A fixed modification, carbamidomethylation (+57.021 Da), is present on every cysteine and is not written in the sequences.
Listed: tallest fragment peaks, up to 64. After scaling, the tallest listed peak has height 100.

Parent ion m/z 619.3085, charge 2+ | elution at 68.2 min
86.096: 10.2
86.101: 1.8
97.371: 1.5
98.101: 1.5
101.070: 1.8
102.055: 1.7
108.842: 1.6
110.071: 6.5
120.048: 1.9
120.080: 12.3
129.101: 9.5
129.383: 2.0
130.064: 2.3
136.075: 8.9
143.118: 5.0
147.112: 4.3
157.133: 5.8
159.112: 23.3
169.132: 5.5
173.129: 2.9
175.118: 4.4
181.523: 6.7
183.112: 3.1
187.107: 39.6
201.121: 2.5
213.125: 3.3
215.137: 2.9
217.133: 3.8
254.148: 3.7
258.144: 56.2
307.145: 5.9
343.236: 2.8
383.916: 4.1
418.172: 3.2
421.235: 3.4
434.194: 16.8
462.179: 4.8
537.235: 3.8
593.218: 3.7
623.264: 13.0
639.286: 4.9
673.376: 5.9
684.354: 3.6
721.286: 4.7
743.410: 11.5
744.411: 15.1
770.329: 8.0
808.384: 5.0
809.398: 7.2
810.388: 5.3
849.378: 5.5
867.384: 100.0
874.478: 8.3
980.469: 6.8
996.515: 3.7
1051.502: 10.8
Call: SVALPFGCMQK (confidence 99%)
Modified residues: only the fixed ones
Calculated mass: 1236.5995 Da
Intensity explained: 64%
Backbone bonds with an ion: 6 of 10
Taxon: Toxoplasma gondii
Peak labels: 86.096 L/I immonium, 101.070 Q immonium, 120.080 F immonium, 129.101 y1-H2O, 147.112 y1, 159.112 a2, 187.107 b2, 258.144 b3, 434.194 y7^2, 462.179 int. PFGC, 593.218 int. PFGCM, 623.264 y5, 770.329 y6, 867.384 y7, 980.469 y8, 1051.502 y9

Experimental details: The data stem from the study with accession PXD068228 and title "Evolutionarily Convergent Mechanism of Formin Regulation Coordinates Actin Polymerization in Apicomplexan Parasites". Sample from Toxoplasma gondii ME49. Experimental condition: strain: ME49; extract: in-gel tryptic digest. The peptides result from digestion with trypsin. The data come from Orbitrap Eclipse.